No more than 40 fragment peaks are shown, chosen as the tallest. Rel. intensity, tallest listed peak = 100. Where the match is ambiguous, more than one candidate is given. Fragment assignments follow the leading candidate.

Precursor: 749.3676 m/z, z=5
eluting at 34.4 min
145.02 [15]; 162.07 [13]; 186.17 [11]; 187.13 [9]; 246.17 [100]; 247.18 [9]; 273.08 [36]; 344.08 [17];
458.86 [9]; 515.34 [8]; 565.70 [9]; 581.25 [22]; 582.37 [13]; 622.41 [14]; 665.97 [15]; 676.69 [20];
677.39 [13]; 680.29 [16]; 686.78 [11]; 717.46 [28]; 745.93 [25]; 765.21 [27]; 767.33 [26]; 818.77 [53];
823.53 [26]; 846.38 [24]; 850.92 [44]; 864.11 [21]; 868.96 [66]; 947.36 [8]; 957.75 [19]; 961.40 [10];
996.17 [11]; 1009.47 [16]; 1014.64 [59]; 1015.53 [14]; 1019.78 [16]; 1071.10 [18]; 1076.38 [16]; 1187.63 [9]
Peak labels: b2 at 145.02; y2 at 246.17; b3 at 273.08; b4 at 344.08; y5 at 581.25; b13++ or y18+++ at 676.69; y6 at 680.29; y7 at 767.33; y14++ at 823.53; y23+++ at 868.96; b26+++ at 947.36; y9 at 961.40; y26+++ at 996.17; y18++ at 1014.64; y27+++ at 1019.78; y19++ at 1071.10
Candidate: SGQAETLADHEGRHLLPSVVHYQQQGHSVGYDAR
Assignment confidence: 99%
Elemental formula: C160H244N52O53 | Monoisotopic mass: 3741.7996 Da | Precursor mass error: +0.5 ppm | Backbone bonds with an ion: 15 of 33 | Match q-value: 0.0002 | Observed mass: 3741.802 Da | Residues whose order the peaks leave open: S1-G2, E5-L7, D9-E11, G12-L15, P17-V20, H21-Q25, G30-D32, A33-R34

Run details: Enzyme: trypsin. Instrument: Orbitrap Fusion; fragmentation: HCD. Expect fragment mass errors of up to 0.5 m/z.